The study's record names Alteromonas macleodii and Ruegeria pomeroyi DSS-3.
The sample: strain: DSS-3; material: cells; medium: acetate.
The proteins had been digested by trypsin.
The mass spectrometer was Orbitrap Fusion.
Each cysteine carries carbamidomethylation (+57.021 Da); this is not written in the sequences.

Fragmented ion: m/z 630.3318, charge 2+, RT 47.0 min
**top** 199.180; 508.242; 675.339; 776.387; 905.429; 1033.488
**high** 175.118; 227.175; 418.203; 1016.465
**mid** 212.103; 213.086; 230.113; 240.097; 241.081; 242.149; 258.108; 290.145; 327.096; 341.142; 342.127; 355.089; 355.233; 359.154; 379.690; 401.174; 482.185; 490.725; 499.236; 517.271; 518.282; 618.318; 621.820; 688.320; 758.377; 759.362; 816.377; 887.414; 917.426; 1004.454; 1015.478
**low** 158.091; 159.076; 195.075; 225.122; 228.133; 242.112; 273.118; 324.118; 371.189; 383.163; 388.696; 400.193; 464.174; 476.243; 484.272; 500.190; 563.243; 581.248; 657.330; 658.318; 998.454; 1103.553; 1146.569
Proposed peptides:
1) LIQETGTVQDR (0.99)
Chemical formula: C52H90N16O20; Error: -2.1 ppm; Matched intensity: 85%; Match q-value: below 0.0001; Protein match: Elongation factor 4 (lepA, Q5LUS0); Residues: 27-37; Observed mass: 1258.649 Da
Assignments: 175.118 is y1 | 290.145 is y2 | 418.203 is y3 | 517.271 is y4 | 618.318 is y5 | 675.339 is y6 | 776.387 is y7 | 388.696 is y7++ | 905.429 is y8 | 1033.488 is y9 | 1146.569 is y10 | 227.175 is b2 | 355.233 is b3 | 484.272 is b4 | 158.091 is y1-NH3 | 273.118 is y2-NH3 | 400.193 is y3-H2O | 401.174 is y3-NH3 | 657.330 is y6-H2O | 658.318 is y6-NH3 | 758.377 is y7-H2O | 759.362 is y7-NH3 | 379.690 is y7-H2O++ | 887.414 is y8-H2O | 1015.478 is y9-H2O | 1016.465 is y9-NH3 | 508.242 is y9-H2O++ | 199.180 is a2 | 621.820 is p-NH3++ | 159.076 is internal TG | 228.133 is internal VQ | 230.113 is internal QE-CO | 240.097 is internal QE-H2O | 242.149 is internal IQ | 258.108 is internal QE | 341.142 is internal QET-H2O | 359.154 is internal QET | 371.189 is internal IQE